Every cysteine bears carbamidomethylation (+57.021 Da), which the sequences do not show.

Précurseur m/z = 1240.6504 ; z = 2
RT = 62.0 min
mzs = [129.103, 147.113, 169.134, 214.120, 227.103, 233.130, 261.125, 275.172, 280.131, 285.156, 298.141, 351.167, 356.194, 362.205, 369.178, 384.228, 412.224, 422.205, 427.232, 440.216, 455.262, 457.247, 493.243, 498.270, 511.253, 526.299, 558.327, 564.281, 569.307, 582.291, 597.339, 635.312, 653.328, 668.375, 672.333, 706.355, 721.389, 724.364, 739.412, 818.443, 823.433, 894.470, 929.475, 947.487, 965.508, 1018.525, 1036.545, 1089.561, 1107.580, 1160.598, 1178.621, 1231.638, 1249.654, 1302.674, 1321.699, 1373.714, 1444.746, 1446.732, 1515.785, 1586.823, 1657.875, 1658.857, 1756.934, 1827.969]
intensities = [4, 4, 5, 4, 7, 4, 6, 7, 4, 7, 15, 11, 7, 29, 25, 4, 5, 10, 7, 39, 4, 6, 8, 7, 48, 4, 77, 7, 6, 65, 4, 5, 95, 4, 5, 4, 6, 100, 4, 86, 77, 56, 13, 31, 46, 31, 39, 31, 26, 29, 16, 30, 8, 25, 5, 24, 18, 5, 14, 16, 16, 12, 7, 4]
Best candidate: (+26.02)-EAAAAAAAAVAAAAAAAAAAEPYPVSGAK
Confidence: probable
Modified residues: an acetaldehyde adduct on the N-terminus | Theoretical neutral mass: 2479.2707 Da | Precursor error: +6.3 ppm | Share of listed intensity explained: 94% | Bond coverage: 25 of 28 | Taxon: Homo sapiens | Neutral mass: 2479.286 Da
Assignments: y1-H2O at 129.103 | y1 at 147.113 | internal-AAA at 214.120 | b2 at 227.103 | internal-PY-CO at 233.130 | internal-PY at 261.125 | y3 at 275.172 | b3-H2O at 280.131 | internal-AAAA at 285.156 | b3 at 298.141 | b4-H2O at 351.167 | y4 at 362.205 | b4 at 369.178 | a5 at 412.224 | b5-H2O at 422.205 | b5 at 440.216 | internal-PYPV at 457.247 | b6-H2O at 493.243 | b6 at 511.253 | y6 at 558.327 | b7-H2O at 564.281 | b7 at 582.291 | b8-H2O at 635.312 | b8 at 653.328 | b9-H2O at 706.355 | y7 at 721.389 | b9 at 724.364 | y8 at 818.443 | b10 at 823.433 | b11 at 894.470 | y9-H2O at 929.475 | y9 at 947.487 | b12 at 965.508 | y10 at 1018.525 | b13 at 1036.545 | y11 at 1089.561 | b14 at 1107.580 | y12 at 1160.598 | b15 at 1178.621 | y13 at 1231.638 | b16 at 1249.654 | y14 at 1302.674 | y15 at 1373.714 | y16 at 1444.746 | y17 at 1515.785 | y18 at 1586.823 | y19 at 1657.875 | y20 at 1756.934 | y21 at 1827.969

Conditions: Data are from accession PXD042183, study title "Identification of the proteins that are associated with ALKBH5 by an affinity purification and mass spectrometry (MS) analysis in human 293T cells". Organism of origin: Homo sapiens. Recorded for this sample: strain: HEK293T; material: nuclear extract; genotype: overexpression of HA-tagged ALKBH5; treatment: anti-HA affinity purification (bait HA-ALKBH5); medium: DMEM with 10% fetal bovine serum; extract: anti-HA immunoprecipitate, in-gel. Protein cleavage by trypsin. Note that the data were acquired on Q Exactive with HCD fragmentation.